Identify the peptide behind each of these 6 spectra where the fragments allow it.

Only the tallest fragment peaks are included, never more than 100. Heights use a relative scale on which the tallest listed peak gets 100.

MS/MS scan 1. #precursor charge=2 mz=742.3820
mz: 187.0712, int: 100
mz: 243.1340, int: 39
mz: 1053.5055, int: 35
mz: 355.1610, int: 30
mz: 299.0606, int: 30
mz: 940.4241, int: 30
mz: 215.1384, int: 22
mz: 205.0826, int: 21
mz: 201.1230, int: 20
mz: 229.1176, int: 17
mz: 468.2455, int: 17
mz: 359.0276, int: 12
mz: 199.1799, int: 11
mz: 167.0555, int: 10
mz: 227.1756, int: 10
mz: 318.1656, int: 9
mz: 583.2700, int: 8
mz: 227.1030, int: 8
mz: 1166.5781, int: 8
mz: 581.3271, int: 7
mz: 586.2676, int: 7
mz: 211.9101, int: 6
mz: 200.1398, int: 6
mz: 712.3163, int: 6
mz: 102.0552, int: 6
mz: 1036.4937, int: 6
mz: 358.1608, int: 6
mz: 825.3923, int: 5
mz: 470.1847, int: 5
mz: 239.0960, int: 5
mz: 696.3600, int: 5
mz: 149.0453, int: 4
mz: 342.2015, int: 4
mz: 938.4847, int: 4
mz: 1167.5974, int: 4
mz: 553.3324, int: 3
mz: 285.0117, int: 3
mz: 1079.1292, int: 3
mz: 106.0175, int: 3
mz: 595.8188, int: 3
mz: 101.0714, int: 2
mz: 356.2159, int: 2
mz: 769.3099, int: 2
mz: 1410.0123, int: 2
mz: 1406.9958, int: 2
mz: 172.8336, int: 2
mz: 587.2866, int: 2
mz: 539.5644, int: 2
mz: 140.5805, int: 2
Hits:
#1 N(deam)LLEDPEQLLLEG [95%]
PTMs: deamidation on N1
Formula: C65H106N14O25
Explained intensity: 73%
Cleavages seen: 7 of 12
Protein's organism: Bacillus subtilis
Neutral mass: 1482.749 Da
Labelled peaks: imm. Q 101.0714, imm. E 102.0552, y2-H2O 187.0712, int LL-CO 199.1799, a2 201.1230, y2 205.0826, int LE-CO 215.1384, int PE 227.1030, int LL 227.1756, b2 229.1176, int LE 243.1340, y3 318.1656, b3 342.2015, int PEQ 355.1610, int LLE 356.2159, int LED 358.1608, int PEQL 468.2455, int DPEQ 470.1847, int PEQLL 581.3271, b5 586.2676, b8 940.4241, b9 1053.5055

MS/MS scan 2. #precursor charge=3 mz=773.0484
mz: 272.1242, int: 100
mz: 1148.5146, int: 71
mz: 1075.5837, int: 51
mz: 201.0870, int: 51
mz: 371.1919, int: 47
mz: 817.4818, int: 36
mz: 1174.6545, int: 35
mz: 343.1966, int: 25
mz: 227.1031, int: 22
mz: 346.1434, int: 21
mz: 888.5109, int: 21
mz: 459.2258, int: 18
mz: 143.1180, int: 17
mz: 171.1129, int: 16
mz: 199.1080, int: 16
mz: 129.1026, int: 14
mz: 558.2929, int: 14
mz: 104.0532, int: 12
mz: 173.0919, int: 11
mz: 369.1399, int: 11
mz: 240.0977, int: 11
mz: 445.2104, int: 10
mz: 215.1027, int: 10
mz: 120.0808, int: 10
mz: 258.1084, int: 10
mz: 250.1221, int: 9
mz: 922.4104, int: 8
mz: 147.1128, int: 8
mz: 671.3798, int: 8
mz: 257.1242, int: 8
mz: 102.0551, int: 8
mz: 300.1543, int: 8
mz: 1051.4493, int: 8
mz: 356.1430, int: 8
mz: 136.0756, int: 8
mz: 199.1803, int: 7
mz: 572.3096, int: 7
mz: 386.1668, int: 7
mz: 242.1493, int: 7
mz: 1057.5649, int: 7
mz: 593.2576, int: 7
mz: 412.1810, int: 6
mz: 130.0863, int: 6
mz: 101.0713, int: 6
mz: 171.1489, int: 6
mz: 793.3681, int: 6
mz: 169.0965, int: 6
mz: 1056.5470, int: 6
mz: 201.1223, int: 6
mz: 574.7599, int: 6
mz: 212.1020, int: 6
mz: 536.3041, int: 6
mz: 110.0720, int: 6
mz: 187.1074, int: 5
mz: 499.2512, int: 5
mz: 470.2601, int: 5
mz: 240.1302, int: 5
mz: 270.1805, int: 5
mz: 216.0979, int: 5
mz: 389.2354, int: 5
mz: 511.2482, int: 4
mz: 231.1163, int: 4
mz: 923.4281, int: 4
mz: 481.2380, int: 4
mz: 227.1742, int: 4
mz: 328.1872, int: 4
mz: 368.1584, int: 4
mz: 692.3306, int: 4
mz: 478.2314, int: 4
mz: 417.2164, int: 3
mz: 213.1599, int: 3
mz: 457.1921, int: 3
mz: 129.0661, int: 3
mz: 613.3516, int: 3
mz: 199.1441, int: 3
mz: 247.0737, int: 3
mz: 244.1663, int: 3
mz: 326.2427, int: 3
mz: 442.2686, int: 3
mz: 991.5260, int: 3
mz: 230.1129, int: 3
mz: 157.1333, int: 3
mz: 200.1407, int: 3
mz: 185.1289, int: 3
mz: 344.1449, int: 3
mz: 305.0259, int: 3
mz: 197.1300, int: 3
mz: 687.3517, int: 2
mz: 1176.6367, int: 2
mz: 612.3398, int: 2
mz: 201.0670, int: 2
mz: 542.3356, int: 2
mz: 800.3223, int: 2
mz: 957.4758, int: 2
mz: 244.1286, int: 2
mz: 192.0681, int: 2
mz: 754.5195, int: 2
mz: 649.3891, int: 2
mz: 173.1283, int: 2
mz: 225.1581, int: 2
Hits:
#1 VDMVLIQQEIPEETVDEVCK [90%]
Protein's organism: Bacillus subtilis
Neutral mass: 2316.123 Da
Labelled peaks: imm. Q 101.0713, imm. E 102.0551, imm. M 104.0532, y1-H2O 129.1026, y1-NH3 130.0863, y1 147.1128, a2 187.1074, b2 215.1027, y2 250.1221, int VLI 326.2427, int VDE 344.1449, b3 346.1434, int PEE 356.1430, int QQE-H2O 368.1584, int QEI 371.1919, int QQE 386.1668, a4 417.2164, b4 445.2104, int PEET 457.1921, int DMVL 459.2258, y4 478.2314, int IQQE 499.2512, b5 558.2929, y10++ 574.7599, y5 593.2576, b6 671.3798, y6 692.3306, y7 793.3681, y8 922.4104, y9 1051.4493, b9 1056.5470, y10 1148.5146

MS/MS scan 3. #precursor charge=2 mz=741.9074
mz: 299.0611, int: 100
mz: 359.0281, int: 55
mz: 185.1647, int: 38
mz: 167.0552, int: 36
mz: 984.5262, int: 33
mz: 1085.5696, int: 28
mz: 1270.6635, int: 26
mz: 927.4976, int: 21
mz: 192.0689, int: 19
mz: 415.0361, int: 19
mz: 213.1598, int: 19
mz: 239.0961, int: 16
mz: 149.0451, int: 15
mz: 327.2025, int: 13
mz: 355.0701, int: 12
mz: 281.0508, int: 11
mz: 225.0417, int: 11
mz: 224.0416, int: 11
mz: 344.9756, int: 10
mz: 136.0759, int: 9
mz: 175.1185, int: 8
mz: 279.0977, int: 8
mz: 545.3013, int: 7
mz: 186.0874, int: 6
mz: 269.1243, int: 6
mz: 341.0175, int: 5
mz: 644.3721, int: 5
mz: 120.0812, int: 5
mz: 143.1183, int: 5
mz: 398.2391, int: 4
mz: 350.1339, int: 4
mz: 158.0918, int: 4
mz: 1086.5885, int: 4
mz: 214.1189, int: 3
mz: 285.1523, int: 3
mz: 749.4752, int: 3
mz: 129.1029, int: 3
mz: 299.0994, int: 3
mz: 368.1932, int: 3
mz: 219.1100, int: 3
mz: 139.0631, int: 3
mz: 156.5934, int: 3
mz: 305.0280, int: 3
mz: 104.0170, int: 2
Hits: not identified
Neutral mass: 1481.800 Da

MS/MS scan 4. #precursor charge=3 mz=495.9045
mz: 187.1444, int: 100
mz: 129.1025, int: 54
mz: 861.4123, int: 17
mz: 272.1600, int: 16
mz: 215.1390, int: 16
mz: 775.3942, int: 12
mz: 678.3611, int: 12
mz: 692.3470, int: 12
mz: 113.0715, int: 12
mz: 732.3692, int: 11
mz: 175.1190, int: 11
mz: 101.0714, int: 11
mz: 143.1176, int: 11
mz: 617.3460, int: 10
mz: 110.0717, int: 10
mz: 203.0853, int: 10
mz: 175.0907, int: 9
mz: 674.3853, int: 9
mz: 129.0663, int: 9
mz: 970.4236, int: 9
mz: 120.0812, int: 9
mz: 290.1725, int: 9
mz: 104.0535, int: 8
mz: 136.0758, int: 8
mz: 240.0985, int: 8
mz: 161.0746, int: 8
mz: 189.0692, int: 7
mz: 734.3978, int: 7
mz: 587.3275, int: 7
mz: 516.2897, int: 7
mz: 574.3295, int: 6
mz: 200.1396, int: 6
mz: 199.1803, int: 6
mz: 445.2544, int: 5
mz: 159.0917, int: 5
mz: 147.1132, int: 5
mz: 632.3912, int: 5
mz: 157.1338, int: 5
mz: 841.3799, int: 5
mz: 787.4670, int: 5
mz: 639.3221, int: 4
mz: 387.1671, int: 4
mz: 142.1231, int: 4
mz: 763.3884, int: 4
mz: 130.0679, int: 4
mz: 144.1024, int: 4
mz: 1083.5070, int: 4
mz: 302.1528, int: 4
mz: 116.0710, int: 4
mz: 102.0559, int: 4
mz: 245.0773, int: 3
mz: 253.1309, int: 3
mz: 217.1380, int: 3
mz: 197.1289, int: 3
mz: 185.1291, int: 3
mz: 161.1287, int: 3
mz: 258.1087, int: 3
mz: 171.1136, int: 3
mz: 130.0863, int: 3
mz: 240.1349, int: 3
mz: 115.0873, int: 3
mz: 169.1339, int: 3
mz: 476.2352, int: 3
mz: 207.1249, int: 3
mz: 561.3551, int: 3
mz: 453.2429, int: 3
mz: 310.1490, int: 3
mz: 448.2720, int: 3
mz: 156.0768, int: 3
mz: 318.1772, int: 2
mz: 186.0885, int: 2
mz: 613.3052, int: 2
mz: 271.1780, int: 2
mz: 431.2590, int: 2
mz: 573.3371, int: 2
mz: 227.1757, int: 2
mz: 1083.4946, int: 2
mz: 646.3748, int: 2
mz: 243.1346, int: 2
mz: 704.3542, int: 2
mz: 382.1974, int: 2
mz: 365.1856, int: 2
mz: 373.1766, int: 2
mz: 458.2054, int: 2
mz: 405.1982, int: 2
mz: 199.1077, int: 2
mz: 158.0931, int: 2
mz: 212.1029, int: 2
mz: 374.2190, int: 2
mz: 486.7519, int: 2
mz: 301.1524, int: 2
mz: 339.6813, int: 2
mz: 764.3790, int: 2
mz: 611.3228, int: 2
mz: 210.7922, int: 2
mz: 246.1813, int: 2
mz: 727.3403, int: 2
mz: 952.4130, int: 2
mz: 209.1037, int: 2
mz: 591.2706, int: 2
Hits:
#1 TLGMIENNHADE(me)K [90%]
PTMs: methylation on E12
Formula: C61H100N18O23S
Explained intensity: 40%
Cleavages seen: 10 of 12
Protein's organism: Bacillus subtilis
Neutral mass: 1484.692 Da
Labelled peaks: imm. E 102.0559, imm. M 104.0535, imm. H 110.0717, y1-H2O 129.1025, y1-NH3 130.0863, y1 147.1132, a2 187.1444, b2-H2O 197.1289, b2 215.1390, b3 272.1600, y2 290.1725, int LGM 302.1528, y3 405.1982, y4 476.2352, b5 516.2897, y6 727.3403, y7 841.3799, y8-H2O 952.4130, y8 970.4236, y9 1083.5070

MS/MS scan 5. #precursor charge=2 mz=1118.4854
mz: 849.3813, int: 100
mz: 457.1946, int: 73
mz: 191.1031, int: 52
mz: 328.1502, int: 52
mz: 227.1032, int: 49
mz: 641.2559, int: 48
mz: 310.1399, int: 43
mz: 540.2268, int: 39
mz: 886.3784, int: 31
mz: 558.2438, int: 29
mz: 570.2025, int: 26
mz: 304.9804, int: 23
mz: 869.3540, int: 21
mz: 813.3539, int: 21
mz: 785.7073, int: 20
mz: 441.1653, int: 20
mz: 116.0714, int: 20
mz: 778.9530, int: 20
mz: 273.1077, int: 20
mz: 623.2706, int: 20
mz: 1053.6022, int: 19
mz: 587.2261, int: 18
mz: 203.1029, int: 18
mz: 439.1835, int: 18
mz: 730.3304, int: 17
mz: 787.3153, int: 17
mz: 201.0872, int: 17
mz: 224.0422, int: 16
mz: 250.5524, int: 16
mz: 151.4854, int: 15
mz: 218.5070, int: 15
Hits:
#1 QGE(me)EEAEVAEETAPETETTTA [15%]
#2 QGEE(me)EAEVAEETAPETETTTA [15%]
#3 QGEEE(me)AEVAEETAPETETTTA [10%]
Localization is not certain.
Neutral mass: 2234.956 Da
Labelled peaks (top candidate): y2 191.1031, int PET-H2O 310.1399, int PET 328.1502, b4-NH3 441.1653, int PETE 457.1946, int PETET 558.2438, b5-NH3 570.2025, b5 587.2261, b7 787.3153, y8 849.3813, b8-NH3 869.3540, b8 886.3784

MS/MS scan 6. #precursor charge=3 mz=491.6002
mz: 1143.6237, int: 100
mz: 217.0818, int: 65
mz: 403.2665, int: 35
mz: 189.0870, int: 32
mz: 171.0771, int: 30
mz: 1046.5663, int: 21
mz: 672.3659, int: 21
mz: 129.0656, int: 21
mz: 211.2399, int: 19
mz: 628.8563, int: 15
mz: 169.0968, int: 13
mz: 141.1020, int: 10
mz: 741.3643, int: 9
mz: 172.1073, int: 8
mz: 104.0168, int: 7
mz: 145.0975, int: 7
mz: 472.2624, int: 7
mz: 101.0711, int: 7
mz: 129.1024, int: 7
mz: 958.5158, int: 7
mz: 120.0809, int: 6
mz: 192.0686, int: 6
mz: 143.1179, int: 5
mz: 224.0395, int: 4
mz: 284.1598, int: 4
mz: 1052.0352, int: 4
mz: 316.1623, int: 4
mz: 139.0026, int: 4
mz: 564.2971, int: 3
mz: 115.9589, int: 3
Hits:
#1 TDLPAFRPGDTLR(me) [35%]
Neutral mass: 1471.779 Da
Labelled peaks: imm. F 120.0809, int PA-CO 141.1020, int PA 169.0968, y1-NH3 172.1073, a2 189.0870, b2 217.0818, int PAF 316.1623, y3 403.2665, int PAFR 472.2624, y11++ 628.8563, y6 672.3659, y8-NH3 958.5158, y9 1046.5663, y10 1143.6237

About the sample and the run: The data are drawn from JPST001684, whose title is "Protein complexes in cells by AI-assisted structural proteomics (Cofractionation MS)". The analysed material came from Bacillus subtilis subsp. subtilis str. 168. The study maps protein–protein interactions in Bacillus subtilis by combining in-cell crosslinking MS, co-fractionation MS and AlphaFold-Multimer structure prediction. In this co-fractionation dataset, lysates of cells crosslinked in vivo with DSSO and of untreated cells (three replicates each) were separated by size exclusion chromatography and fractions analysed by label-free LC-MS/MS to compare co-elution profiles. enzyme=trypsin. These spectra were measured on Q Exactive.